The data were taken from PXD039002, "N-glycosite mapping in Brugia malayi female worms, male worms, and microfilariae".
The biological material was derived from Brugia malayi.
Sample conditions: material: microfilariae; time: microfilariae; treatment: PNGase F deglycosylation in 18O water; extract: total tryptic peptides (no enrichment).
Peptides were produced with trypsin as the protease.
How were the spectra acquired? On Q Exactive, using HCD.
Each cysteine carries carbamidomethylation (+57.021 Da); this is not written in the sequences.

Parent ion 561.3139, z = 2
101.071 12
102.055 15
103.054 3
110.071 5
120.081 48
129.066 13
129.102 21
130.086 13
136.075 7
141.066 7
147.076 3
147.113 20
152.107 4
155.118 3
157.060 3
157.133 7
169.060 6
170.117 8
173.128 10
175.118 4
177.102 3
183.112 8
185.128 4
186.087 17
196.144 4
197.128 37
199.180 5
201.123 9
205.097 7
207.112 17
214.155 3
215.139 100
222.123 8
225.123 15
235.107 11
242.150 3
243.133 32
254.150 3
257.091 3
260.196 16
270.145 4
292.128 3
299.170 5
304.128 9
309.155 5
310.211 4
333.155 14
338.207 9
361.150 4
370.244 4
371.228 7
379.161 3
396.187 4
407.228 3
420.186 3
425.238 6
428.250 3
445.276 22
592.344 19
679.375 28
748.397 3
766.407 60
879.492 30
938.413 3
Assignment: ELLSSFGQLK
Certainty: near certain
Calculated monoisotopic mass: 1120.6128 Da
Bond coverage: 7 of 9
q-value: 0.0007
From protein: Splicing factor U2AF subunit (bma-uaf-1, A0A0J9Y9I9)
Protein's organism: Brugia malayi
Precursor neutral mass: 1120.613 Da
Fragment matches: 147.113 is y1 +K, 260.196 is y2 +L, 445.276 is y4 +GQ, 592.344 is y5 +F, 679.375 is y6 +S, 766.407 is y7 +S, 879.492 is y8 +L, 243.133 is b2 +EL, 129.102 is y1-18, 130.086 is y1-17, 370.244 is y3-18, 371.228 is y3-17, 428.250 is y4-17, 748.397 is y7-18, 225.123 is b2-18, 338.207 is b3-18, 425.238 is b4-18, 102.055 is a1, 215.139 is a2, 173.128 is int(LS-28), 177.102 is int(FG-28), 183.112 is int(LS-18), 186.087 is int(GQ), 201.123 is int(LS), 205.097 is int(FG), 207.112 is int(SF-28), 214.155 is int(QL-28), 235.107 is int(SF), 242.150 is int(QL), 292.128 is int(SFG), 299.170 is int(GQL), 333.155 is int(FGQ), 379.161 is int(SSFG), 420.186 is int(SFGQ), 101.071 is Imm-Q, 120.081 is Imm-F